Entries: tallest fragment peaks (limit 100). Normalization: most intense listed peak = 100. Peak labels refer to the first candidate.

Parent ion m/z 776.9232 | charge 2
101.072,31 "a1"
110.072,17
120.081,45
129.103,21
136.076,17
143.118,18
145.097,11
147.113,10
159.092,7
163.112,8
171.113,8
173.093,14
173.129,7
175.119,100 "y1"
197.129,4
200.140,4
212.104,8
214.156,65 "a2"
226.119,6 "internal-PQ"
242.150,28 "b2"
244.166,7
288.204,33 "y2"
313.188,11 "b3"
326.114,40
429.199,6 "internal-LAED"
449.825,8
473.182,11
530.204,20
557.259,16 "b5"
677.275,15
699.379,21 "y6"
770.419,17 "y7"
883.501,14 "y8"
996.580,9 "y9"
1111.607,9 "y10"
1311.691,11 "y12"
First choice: (cam)-ALAEDLLAPQADLR
How sure: 0.70
Other contenders: another sequence or form, probability 0.30

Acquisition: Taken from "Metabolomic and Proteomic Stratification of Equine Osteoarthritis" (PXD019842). The sample was taken from Equus caballus. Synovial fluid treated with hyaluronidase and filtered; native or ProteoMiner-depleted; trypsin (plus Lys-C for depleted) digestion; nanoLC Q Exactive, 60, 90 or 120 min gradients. The sample: material: synovial fluid; extract: native (no depletion). The proteins were cleaved with trypsin. Spectra from Q Exactive.